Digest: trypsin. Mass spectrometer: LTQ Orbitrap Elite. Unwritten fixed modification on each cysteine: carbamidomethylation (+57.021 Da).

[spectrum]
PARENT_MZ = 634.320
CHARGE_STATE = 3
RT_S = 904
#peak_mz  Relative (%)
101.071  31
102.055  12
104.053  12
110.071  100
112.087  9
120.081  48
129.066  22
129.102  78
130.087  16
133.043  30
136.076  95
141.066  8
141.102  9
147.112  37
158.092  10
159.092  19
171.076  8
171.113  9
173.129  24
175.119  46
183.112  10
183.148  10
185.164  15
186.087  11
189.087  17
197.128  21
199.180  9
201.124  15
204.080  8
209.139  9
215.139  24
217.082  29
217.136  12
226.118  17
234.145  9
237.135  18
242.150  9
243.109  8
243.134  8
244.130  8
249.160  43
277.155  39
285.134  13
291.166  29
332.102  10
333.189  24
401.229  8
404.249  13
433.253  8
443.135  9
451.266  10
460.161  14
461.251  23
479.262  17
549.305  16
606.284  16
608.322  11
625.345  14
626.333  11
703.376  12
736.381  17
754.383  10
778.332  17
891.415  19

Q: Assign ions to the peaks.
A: y1 at 147.112, y2 at 234.145, y3 at 291.166, y4 at 404.249, y7 at 703.376, b2 at 243.134, b4 at 479.262, b5 at 626.333, b6 at 754.383, y1-H2O at 129.102, y1-NH3 at 130.087, b4-H2O at 461.251, b5-H2O at 608.322, b6-H2O at 736.381, a1 at 102.055, a2 at 215.139, a4 at 451.266, CGN internal at 332.102, QCGN internal at 460.161, Q immonium at 101.071, H immonium at 110.071, F immonium at 120.081, C(cam) immonium at 133.043

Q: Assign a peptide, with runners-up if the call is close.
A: EIVHFQVGQCGNQIGSK
How sure: 0.99

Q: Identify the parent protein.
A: Tubulin beta chain (CSKR_101807, A0A419QC73, Clonorchis sinensis), residues 3 to 19.

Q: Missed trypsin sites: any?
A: The peptide contains none.

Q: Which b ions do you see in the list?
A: b2, b4, b5 and b6.